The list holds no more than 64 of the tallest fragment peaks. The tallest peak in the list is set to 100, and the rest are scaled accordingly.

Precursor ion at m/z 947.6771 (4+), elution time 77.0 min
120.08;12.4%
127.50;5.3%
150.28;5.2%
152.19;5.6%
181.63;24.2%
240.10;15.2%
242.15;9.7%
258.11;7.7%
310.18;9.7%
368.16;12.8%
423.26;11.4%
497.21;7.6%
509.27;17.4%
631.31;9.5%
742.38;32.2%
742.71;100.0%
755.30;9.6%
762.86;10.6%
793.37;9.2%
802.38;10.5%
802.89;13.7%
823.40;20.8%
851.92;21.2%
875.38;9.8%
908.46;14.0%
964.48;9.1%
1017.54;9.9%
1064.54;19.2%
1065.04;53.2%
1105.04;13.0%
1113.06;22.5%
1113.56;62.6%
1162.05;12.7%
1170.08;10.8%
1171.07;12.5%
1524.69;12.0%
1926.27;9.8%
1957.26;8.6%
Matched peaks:
* 423.26 = y7++
* 1017.54 = y9 +GD
* 509.27 = y9++
* 631.31 = y11++ +ED
* 802.38 = y14++ +IND
* 851.92 = y15++ +V
* 908.46 = y16++ +I
* 1064.54 = y19++ +PSQ
* 1113.06 = y20++ +P
* 742.38 = y20+++
* 1170.08 = y21++ +N
* 823.40 = y22+++ +E
* 258.11 = b2 +EQ
* 240.10 = b2-H2O
* 368.16 = b3-H2O
* 120.08 = F immonium
* 802.89 = y14++ isotope
Leading candidate: EQQEEGNEGFDGENPPSQIVINDEDGDRTVVNTR
Confidence: 0.90
Mods: none | Mass error: -1.3 ppm | Explained intensity: 40% | Bond coverage: 11 of 33 | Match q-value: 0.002 | Neutral mass: 3786.679 Da

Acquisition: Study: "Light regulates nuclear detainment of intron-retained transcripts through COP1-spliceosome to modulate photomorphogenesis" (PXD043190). Derived from Arabidopsis thaliana. Sample conditions: genotype: DCS3 overexpression (HA tag); treatment: immunoprecipitation bait DCS3 (HA tag). Proteins were proteolysed with trypsin. Acquisition: HCD on Orbitrap Fusion.